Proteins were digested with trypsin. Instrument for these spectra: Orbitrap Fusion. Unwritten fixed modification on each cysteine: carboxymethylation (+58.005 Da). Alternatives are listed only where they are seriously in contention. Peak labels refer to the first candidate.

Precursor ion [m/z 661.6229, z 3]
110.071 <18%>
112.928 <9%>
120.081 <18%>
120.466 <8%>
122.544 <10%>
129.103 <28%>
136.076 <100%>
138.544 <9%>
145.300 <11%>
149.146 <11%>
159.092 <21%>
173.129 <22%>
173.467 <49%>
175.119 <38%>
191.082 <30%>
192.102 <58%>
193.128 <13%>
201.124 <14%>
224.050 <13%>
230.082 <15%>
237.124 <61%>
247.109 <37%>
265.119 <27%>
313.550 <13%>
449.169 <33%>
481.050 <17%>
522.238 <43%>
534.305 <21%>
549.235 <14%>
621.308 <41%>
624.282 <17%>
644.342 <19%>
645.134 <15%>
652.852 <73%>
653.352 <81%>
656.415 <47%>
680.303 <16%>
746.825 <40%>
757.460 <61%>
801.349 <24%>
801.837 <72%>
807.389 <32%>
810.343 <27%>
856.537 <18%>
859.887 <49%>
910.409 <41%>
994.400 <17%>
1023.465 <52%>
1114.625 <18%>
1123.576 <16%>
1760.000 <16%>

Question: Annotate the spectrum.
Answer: {"175.119": "y(1)", "522.238": "y(4)", "621.308": "y(5)", "807.389": "y(6)", "1023.465": "y(8)", "624.282": "y(10)²⁺", "810.343": "y(13)²⁺", "859.887": "y(14)²⁺", "910.409": "y(15)²⁺", "265.119": "b(2)", "801.349": "y(13)-H2O²⁺", "801.837": "y(13)-NH3²⁺", "247.109": "b(2)-H2O", "237.124": "a(2)", "173.129": "TV-CO internal", "201.124": "TV internal", "110.071": "imm(H)", "136.076": "imm(Y)", "159.092": "imm(W)"}

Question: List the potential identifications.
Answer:
- YTVQDESHSEWVSCVR (confident, 99%)

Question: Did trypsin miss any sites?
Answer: No missed cleavages.